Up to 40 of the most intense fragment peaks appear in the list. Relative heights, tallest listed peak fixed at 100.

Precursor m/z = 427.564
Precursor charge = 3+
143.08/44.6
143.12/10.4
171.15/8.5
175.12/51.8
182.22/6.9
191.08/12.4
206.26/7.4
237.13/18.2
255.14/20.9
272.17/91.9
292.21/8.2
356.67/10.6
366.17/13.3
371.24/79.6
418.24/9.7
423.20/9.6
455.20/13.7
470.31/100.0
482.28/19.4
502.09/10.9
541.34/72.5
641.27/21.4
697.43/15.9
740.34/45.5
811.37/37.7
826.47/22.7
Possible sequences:
1. SMVHEGVAVVPR (99%)
Modifications: none
Elemental formula: C55H93N17O16S
Calculated mass: 1279.6707 Da
Explained intensity: 83%
Bonds covered: 9 of 11
Source protein: Serine/threonine-protein kinase/endoribonuclease IRE1 (ERN1, O75460)
Taxon: Homo sapiens
Specificity: one end was not made by the enzyme
Stretches of unproven order: S1-V3
Peak identities:
y1	175.12
a2	191.08
int(VH)	237.13
y2-NH3	255.14
y2	272.17
int(VHE)	366.17
y3	371.24
int(VHEG)	423.20
y4	470.31
y9++	482.28
y5	541.34
b6	641.27
y7	697.43
b7	740.34
b8	811.37
y8	826.47

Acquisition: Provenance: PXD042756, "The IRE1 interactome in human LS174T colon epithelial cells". Sample from Homo sapiens. Experimental condition: strain: LS174T; material: colon epithelial cell line. The sample was digested using trypsin. The mass spectrometer used for acquisition was Q Exactive. Multiply charged fragments may be listed at their singly charged m/z, since the data were charge-deconvoluted.